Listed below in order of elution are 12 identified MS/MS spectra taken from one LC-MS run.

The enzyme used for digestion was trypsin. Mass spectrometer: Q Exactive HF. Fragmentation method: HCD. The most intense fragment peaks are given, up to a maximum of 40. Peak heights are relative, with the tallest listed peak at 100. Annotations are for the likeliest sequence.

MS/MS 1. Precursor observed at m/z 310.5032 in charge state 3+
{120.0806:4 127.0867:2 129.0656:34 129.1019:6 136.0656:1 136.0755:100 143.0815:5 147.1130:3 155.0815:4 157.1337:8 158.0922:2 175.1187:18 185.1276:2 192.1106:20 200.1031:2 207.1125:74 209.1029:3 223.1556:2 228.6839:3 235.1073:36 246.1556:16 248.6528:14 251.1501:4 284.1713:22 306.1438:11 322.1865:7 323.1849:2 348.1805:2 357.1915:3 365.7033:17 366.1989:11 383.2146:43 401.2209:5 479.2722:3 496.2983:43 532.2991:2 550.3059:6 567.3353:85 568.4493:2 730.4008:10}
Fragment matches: 175.1187 y1, 246.1556 y2, 383.2146 y3, 192.1106 y3(2+), 496.2983 y4, 248.6528 y4(2+), 567.3353 y5, 284.1713 y5(2+), 730.4008 y6, 365.7033 y6(2+), 401.2209 y7(2+), 129.0656 b2, 200.1031 b3, 158.0922 y1-NH3, 479.2722 y4-NH3, 550.3059 y5-NH3, 357.1915 y6-NH3(2+), 143.0815 internal-AA, 157.1337 internal-AL-CO, 185.1276 internal-AL, 207.1125 internal-AY-CO, 209.1029 internal-HA, 223.1556 internal-LH-CO, 235.1073 internal-AY, 251.1501 internal-LH, 306.1438 internal-AAY, 322.1865 internal-ALH, 136.0755 Imm-Y
Peptide call: GAAYALHAR [very high, 99%]

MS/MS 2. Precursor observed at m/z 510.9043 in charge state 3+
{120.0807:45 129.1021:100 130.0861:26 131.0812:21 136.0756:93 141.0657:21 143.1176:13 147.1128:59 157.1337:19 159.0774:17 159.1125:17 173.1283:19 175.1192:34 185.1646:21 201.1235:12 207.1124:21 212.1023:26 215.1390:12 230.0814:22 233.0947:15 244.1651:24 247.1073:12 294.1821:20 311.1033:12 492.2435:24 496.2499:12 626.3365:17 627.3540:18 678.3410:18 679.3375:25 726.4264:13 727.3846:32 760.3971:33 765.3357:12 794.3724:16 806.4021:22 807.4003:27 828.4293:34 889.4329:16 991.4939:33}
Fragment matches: 175.1192 y1, 626.3365 y5, 727.3846 y6, 828.4293 y7, 991.4939 y8, 496.2499 y8(2+), 159.0774 b2, 141.0657 b2-H2O, 212.1023 b3-H2O, 131.0812 a2, 136.0756 Imm-Y
Peptide call: GTAYM[+15.9949]YTTNSHLR [very high, 99%]

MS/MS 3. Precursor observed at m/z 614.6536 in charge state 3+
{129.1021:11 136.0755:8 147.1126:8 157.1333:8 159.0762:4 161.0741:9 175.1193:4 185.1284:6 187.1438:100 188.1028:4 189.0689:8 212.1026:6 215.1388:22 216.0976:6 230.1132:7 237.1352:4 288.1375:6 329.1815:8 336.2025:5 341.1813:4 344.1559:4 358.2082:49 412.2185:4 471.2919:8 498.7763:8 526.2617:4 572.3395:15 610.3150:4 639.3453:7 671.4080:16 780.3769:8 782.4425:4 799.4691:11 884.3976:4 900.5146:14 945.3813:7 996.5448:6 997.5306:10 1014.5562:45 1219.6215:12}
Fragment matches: 147.1126 y1, 780.3769 y6, 1219.6215 y11, 610.3150 y11(2+), 189.0689 b2, 288.1375 b3, 129.1021 y1-H2O, 161.0741 a2
Peptide call: GMVVVHPGAITPHDHFK [high, 90%]

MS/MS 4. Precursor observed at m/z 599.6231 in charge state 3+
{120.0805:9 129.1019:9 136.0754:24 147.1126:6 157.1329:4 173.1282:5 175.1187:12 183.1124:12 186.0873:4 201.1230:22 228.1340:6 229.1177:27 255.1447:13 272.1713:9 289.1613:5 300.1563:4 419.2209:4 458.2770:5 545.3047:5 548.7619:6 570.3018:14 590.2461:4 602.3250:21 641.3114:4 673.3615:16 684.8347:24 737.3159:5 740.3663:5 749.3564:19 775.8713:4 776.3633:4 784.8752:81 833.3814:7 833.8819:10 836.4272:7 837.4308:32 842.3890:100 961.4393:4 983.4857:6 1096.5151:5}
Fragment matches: 175.1187 y1, 272.1713 y2, 545.3047 y5, 602.3250 y6, 673.3615 y7, 836.4272 y8, 983.4857 y9, 570.3018 y10(2+), 684.8347 y12(2+), 749.3564 y13(2+), 784.8752 y14(2+), 842.3890 y15(2+), 229.1177 b2, 300.1563 b3, 961.4393 b8, 255.1447 y2-NH3, 775.8713 y14-H2O(2+), 776.3633 y14-NH3(2+), 833.3814 y15-H2O(2+), 833.8819 y15-NH3(2+), 201.1230 a2, 120.0805 Imm-F, 136.0754 Imm-Y
Peptide call: IDAENDRFYAGSSVPR [very high, 99%]

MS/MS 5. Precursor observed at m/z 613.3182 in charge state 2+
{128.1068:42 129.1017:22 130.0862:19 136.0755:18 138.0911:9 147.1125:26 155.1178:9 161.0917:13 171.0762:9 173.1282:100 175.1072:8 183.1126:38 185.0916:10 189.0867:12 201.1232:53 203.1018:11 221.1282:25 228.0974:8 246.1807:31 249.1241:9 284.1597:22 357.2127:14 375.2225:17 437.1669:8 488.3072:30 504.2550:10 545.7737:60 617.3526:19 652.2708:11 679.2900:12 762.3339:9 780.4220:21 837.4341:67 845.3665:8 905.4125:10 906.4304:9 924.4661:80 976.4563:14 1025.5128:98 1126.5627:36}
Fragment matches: 147.1125 y1, 246.1807 y2, 375.2225 y3, 488.3072 y4, 617.3526 y5, 837.4341 y7, 924.4661 y8, 1025.5128 y9, 1126.5627 y10, 201.1232 b2, 129.1017 y1-H2O, 130.0862 y1-NH3, 357.2127 y3-H2O, 504.2550 y9-H2O(2+), 183.1126 b2-H2O, 284.1597 b3-H2O, 173.1282 a2, 161.0917 internal-TS-CO, 171.0762 internal-TS-H2O, 175.1072 internal-TT-CO, 185.0916 internal-TT-H2O, 189.0867 internal-TS, 203.1018 internal-TT, 437.1669 internal-SGYE, 136.0755 Imm-Y
Peptide call: VTTSGYELEVK [very high, 99%]

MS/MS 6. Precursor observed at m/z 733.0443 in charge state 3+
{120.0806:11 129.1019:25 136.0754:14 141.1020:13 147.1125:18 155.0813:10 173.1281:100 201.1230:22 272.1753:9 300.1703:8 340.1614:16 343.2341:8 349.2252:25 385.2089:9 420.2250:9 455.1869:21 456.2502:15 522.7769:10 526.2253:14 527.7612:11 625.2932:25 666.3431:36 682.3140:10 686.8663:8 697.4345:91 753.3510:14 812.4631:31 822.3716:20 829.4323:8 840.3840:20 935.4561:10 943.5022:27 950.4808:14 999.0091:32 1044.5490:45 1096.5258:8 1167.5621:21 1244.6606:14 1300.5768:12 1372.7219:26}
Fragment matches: 147.1125 y1, 343.2341 y3, 697.4345 y6, 349.2252 y6(2+), 812.4631 y7, 1244.6606 y11, 1372.7219 y13, 686.8663 y13(2+), 829.4323 y16(2+), 950.4808 y19(2+), 999.0091 y20(2+), 666.3431 y20(3+), 201.1230 b2, 129.1019 y1-H2O, 935.4561 b11-H2O, 173.1281 a2, 155.0813 internal-PG, 340.1614 internal-PGGQ, 455.1869 internal-PGGQD, 526.2253 internal-PGGQDA
Peptide call: TVPGGQDAVGAAITM[+15.9949]DPTRPVK [high, 90%]

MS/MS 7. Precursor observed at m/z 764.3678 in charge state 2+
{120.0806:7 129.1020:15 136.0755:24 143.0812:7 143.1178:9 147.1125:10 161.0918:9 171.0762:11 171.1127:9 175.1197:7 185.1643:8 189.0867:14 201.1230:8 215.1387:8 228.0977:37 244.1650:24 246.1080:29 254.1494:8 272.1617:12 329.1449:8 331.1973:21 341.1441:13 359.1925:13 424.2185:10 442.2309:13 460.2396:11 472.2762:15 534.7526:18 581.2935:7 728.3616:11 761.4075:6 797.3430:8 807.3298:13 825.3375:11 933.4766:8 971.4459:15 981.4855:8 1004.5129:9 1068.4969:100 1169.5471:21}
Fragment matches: 147.1125 y1, 244.1650 y2, 581.2935 y5, 728.3616 y6, 971.4459 y9, 1068.4969 y10, 534.7526 y10(2+), 1169.5471 y11, 189.0867 b2, 246.1080 b3, 359.1925 b4, 460.2396 b5, 129.1020 y1-H2O, 171.0762 b2-H2O, 228.0977 b3-H2O, 442.2309 b5-H2O, 161.0918 a2, 331.1973 a4, 143.1178 internal-GL-CO, 171.1127 internal-GL, 215.1387 internal-LT, 254.1494 internal-GLT-H2O, 272.1617 internal-GLT, 341.1441 internal-PGAD, 120.0806 Imm-F, 136.0755 Imm-Y
Peptide call: TSGLTPGADFSSYPK [very high, 98%]

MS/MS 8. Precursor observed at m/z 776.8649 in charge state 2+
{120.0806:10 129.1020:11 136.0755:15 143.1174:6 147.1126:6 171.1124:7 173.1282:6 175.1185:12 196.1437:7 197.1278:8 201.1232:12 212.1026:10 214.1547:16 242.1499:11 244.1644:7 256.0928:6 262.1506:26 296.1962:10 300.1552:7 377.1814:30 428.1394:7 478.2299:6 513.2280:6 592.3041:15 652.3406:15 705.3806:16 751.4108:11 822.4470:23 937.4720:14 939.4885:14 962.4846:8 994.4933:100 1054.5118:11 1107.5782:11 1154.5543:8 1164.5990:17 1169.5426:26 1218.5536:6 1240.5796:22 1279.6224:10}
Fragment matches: 175.1185 y1, 262.1506 y2, 652.3406 y5, 751.4108 y6, 822.4470 y7, 937.4720 y8, 994.4933 y9, 1107.5782 y10, 1164.5990 y11, 1279.6224 y12, 256.0928 b3-H2O, 428.1394 b5-H2O, 143.1174 internal-GI-CO, 171.1124 internal-GI, 173.1282 internal-IS-CO, 201.1232 internal-IS, 377.1814 internal-VNY, 478.2299 internal-NYIS, 136.0755 Imm-Y
Peptide call: GSEDGIGDAVNYISR [very high, 99%]

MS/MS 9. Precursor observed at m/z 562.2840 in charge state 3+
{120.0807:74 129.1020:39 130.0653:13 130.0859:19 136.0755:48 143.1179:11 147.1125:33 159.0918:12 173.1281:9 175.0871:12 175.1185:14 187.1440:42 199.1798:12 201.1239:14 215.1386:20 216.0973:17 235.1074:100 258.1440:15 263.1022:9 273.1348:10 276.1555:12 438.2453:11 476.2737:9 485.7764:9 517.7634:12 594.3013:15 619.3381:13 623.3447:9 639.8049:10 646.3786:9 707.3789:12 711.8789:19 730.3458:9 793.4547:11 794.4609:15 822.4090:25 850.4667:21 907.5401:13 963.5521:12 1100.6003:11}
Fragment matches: 147.1125 y1, 276.1555 y2, 476.2737 y4, 623.3447 y5, 793.4547 y7, 850.4667 y8, 963.5521 y9, 1100.6003 y10, 619.3381 y11(2+), 711.8789 y13(2+), 263.1022 b2, 129.1020 y1-H2O, 130.0859 y1-NH3, 258.1440 y2-H2O, 639.8049 b12-H2O(2+), 235.1074 a2, 173.1281 internal-SI-CO, 201.1239 internal-SI, 120.0807 Imm-F
Peptide call: DFGQHHLGGLFSIEK [very high, 99%]

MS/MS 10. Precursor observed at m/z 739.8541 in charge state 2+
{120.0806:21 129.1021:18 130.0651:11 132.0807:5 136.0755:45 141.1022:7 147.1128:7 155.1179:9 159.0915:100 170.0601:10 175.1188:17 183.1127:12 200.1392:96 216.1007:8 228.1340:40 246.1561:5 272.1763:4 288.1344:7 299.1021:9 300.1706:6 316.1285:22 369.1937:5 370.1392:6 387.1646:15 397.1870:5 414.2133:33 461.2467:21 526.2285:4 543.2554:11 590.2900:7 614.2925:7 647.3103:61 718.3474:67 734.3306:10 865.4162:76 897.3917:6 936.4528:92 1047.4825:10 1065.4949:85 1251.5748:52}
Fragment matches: 175.1188 y1, 246.1561 y2, 461.2467 y4, 590.2900 y5, 647.3103 y6, 718.3474 y7, 865.4162 y8, 936.4528 y9, 1065.4949 y10, 1251.5748 y11, 228.1340 b2, 414.2133 b3, 543.2554 b4, 614.2925 b5, 1047.4825 y10-H2O, 397.1870 b3-NH3, 526.2285 b4-NH3, 200.1392 a2, 272.1763 internal-LW-CO, 288.1344 internal-WE-CO, 300.1706 internal-LW, 316.1285 internal-WE, 387.1646 internal-WEA, 120.0806 Imm-F, 159.0915 Imm-W
Peptide call: NLWEAFAGESQAR [very high, 99%]

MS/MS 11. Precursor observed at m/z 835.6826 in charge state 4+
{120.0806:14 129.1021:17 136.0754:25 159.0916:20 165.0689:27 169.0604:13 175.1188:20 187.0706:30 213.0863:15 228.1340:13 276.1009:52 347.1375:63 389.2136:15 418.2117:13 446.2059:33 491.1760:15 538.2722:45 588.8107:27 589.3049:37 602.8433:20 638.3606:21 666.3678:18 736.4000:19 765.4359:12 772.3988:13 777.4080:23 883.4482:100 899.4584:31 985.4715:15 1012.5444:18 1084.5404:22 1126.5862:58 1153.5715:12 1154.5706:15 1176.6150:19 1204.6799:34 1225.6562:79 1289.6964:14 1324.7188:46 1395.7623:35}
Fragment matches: 175.1188 y1, 538.2722 y4, 666.3678 y5, 765.4359 y6, 1204.6799 y10, 602.8433 y10(2+), 638.3606 y11(2+), 777.4080 y13(2+), 883.4482 y15(2+), 589.3049 y15(3+), 187.0706 b2, 169.0604 b2-H2O, 491.1760 internal-PDYD, 136.0754 Imm-Y, 159.0916 Imm-W
Peptide call: EGVPTAVSHGLWLNIPDYDAPTQLVKPHER [high, 90%]

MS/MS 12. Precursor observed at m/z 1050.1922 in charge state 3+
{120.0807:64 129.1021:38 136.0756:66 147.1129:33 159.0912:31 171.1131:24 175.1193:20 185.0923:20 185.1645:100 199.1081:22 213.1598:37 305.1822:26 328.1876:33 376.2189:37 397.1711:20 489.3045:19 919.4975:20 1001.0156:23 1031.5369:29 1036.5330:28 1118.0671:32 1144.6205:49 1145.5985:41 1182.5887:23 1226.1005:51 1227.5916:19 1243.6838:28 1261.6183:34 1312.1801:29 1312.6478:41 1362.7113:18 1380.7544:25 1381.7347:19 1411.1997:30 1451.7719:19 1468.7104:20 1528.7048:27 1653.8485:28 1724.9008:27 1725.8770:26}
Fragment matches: 147.1129 y1, 305.1822 y3, 376.2189 y4, 489.3045 y5, 1031.5369 y10, 1144.6205 y11, 1243.6838 y12, 1380.7544 y13, 1451.7719 y14, 1653.8485 y16, 1724.9008 y17, 919.4975 y18(2+), 1001.0156 y19(2+), 1036.5330 y20(2+), 1118.0671 y21(2+), 1182.5887 y22(2+), 1226.1005 y23(2+), 1261.6183 y24(2+), 1411.1997 y27(2+), 1468.7104 y28(2+), 213.1598 b2, 328.1876 b3, 129.1021 y1-H2O, 185.1645 a2, 171.1131 internal-PT-CO, 199.1081 internal-PT, 136.0756 Imm-Y
Peptide call: IVDPTTASEYAYLASDAHVLNAEEVIAGTK [very high, 99%]